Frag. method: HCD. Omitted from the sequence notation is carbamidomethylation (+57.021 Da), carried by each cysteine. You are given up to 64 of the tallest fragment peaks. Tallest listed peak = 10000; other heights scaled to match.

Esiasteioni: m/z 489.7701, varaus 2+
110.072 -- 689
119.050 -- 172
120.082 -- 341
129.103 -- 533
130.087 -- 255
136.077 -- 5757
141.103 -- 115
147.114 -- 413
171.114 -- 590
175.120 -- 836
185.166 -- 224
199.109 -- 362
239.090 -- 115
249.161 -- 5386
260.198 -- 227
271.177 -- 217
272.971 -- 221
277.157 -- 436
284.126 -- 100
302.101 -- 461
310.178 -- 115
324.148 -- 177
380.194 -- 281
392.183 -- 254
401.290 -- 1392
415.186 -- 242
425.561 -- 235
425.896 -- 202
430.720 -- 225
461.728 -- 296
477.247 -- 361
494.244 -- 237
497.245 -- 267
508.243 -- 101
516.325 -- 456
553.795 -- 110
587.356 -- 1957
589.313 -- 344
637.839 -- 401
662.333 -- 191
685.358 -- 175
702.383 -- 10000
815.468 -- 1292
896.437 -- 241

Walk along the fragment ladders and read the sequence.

Taking the precursor at m/z 489.7701 with its charge of 2+, we get a neutral mass of 977.526 Da.

In the y series, reading runs from the C-terminus and begins at water plus a proton (19.018):
y1 175.120: +156.102 = R
y3 401.290: +226.170 = possibly L/I + L/I
y ion 587.356: +186.066 = maybe W, or A + D, or E + G; order not shown
y ion 702.383: +115.027 = D
y ion 815.468: +113.085 = L/I
From: last y ion; to: whole peptide (MH+); difference: 163.06 = Y

Start at 1.007 (a proton) and follow the b series from the N-terminus:
b2 277.157: +276.150 = maybe L/I + Y; order not shown
b3 392.183: +115.026 = D

So far the sequence reads YLD[186.066][226.170]R, with masses in place of the unread parts. Leu and Ile weigh the same, so both are written L.

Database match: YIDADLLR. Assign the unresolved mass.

186.066 Da is AD, whose residues add up to 186.064.
226.170 Da is LL, whose residues add up to 226.168.
The whole peptide comes to 977.518 Da, against 977.526 measured.

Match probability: 99%
Interpreted peaks:
Imm-Y 136.077
y1 175.120
a2 249.161
y2-17 271.177
b2 277.157
internal DAD 302.101
b3 392.183
y3 401.290
internal IDAD 415.186
y5 587.356
y6-17 685.358
y6 702.383
y7 815.468